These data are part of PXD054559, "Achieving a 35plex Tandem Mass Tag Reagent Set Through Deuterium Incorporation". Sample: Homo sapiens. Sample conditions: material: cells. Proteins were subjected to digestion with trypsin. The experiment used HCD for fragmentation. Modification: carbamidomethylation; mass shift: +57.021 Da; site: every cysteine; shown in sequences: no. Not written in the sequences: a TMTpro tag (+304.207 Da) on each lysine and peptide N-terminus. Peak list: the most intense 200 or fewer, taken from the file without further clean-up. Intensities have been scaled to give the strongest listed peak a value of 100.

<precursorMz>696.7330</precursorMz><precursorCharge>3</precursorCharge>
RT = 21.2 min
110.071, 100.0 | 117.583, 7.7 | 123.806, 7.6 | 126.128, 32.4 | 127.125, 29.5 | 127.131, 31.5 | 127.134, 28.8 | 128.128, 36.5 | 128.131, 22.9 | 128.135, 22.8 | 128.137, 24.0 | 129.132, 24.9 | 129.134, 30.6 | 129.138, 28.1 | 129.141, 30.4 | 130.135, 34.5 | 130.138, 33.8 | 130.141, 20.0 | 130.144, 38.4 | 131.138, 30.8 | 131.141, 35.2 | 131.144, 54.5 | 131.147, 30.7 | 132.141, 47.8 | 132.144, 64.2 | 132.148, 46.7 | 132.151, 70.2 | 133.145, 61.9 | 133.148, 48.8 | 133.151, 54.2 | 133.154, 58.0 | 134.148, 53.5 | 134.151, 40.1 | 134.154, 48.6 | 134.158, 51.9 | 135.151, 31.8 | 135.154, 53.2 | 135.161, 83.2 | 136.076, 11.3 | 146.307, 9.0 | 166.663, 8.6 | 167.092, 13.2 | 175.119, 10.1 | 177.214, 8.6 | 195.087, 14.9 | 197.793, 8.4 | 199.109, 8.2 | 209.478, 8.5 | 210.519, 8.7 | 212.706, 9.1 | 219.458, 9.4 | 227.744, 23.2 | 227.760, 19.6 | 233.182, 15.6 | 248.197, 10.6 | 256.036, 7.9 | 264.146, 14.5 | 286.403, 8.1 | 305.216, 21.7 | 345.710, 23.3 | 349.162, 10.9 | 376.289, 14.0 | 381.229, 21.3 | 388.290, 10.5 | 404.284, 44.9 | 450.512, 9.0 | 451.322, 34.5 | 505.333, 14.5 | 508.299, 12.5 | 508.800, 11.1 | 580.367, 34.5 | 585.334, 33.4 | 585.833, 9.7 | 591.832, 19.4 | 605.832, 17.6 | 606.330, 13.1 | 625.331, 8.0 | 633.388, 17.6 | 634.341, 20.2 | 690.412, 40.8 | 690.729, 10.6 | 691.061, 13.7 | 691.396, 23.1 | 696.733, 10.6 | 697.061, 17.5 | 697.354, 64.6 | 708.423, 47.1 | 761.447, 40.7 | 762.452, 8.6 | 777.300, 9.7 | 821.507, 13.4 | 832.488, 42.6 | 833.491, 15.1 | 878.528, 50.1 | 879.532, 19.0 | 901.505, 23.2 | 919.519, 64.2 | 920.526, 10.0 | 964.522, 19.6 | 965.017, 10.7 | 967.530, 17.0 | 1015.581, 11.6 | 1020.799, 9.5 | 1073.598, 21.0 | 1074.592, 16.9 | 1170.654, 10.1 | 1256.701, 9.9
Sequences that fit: {"VTQGAASPGHGIQEK": "very likely, 90%"}
Mods: only the fixed ones; Matched intensity: 85%; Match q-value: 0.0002; Source protein: Sp110 nuclear body protein (SP110, Q9HB58); Position in protein: 374-388; Neutral mass: 2087.177 Da; Order not shown by the fragments: P8-G9
Identified fragments:
H immonium 110.07
reporter ion 135.16
reporter ion 132.15
reporter ion 132.14
b7 919.52
reporter ion 133.15
reporter ion 133.15
reporter ion 131.14
reporter ion 133.15
reporter ion 134.15
reporter ion 135.15
reporter ion 134.16
y5 878.53
reporter ion 133.15
reporter ion 134.15
reporter ion 132.14
y3 708.42
reporter ion 132.15
b1 404.28
b6 832.49
b4 690.41
b5 761.45
reporter ion 134.15
reporter ion 130.14
reporter ion 128.13
reporter ion 131.14
y1 451.32
y2 580.37
reporter ion 130.14
reporter ion 130.14
y8(2+) 585.33
reporter ion 126.13
reporter ion 135.15
reporter ion 127.13
reporter ion 131.14
reporter ion 131.15
reporter ion 129.13
reporter ion 129.14
reporter ion 127.13
reporter ion 127.13
reporter ion 129.14
reporter ion 129.13
reporter ion 128.14
y3-18(2+) 345.71
b7-18 901.51
y3-17 691.40
reporter ion 128.13
reporter ion 128.14
intact tag 305.22
b9 1073.60
b11(2+) 634.34
reporter ion 130.14
y5 isotope 879.53
b10(2+) 605.83
b3 633.39
prec(3+) isotope 697.06
b9 isotope 1074.59
b6 isotope 833.49
int. GH 195.09
b2 505.33
a1 376.29
prec-18(3+) isotope 691.06
y4 821.51
int. GH-28 167.09
b10(2+) isotope 606.33
y6(2+) 508.30
y6 1015.58
y6(2+) isotope 508.80
int. PGHG 349.16
prec(3+) 696.73
prec-18(3+) 690.73
b7 isotope 920.53
y9 1256.70
y8(2+) isotope 585.83
b5 isotope 762.45
b11-18(2+) 625.33